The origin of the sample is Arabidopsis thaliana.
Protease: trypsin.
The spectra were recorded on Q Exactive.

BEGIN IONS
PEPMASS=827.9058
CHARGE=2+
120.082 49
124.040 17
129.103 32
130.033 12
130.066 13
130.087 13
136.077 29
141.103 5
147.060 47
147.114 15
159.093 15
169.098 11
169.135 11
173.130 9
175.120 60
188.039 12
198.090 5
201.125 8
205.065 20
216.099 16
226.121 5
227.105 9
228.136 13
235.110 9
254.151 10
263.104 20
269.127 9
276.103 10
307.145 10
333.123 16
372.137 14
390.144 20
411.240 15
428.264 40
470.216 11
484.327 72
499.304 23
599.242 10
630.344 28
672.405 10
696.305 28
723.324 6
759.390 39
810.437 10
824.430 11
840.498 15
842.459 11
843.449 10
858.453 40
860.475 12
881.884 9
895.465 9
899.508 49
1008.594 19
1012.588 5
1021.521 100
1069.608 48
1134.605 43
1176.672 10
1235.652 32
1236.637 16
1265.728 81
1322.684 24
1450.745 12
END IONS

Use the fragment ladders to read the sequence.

The neutral mass is 1653.797 Da for the 2+ precursor at m/z 827.9058.

Stepping through the y ions from the C-terminus, beginning from water plus a proton (19.018):
y1 175.120: +156.102 = R
y? 428.264: +253.144 = possibly P + R
y? 499.304: +71.040 = A
y? 630.344: +131.040 = M
y? 759.390: +129.046 = E
y? 858.453: +99.063 = V
y? 1021.521: +163.068 = Y
y? 1134.605: +113.084 = L/I
y? 1235.652: +101.047 = T
y? 1322.684: +87.032 = S
y? 1450.745: +128.061 = Q
From the final y ion to the whole peptide (MH+): 204.06 = possibly G + M(+15.99)

b series, N-terminal end first, starting from the mass of a proton (1.007):
b2 205.065: +204.058 = possibly G + M(+15.99)
b3 333.123: +128.058 = Q

From these steps alone: <204.058>QSTLYVEMA<253.144>R. L = Leu or Ile.

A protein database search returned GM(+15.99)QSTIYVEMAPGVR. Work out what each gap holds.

GM(+15.99) weighs 204.057, for the gap of 204.058.
PGV weighs 253.143, for the gap of 253.144.
Whole peptide: calculated 1653.785 Da, measured 1653.797.

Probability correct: 99%
Marked peaks:
* 175.120 = y(1)
* 428.264 = y(4)
* 499.304 = y(5)
* 630.344 = y(6)
* 759.390 = y(7)
* 858.453 = y(8)
* 1021.521 = y(9)
* 1134.605 = y(10)
* 1235.652 = y(11)
* 1322.684 = y(12)
* 1450.745 = y(13)
* 205.065 = b(2)
* 333.123 = b(3)
* 411.240 = y(4)-NH3
* 269.127 = b(3)-CH4SO
* 226.121 = APG internal
* 254.151 = PGV internal
* 136.077 = imm Y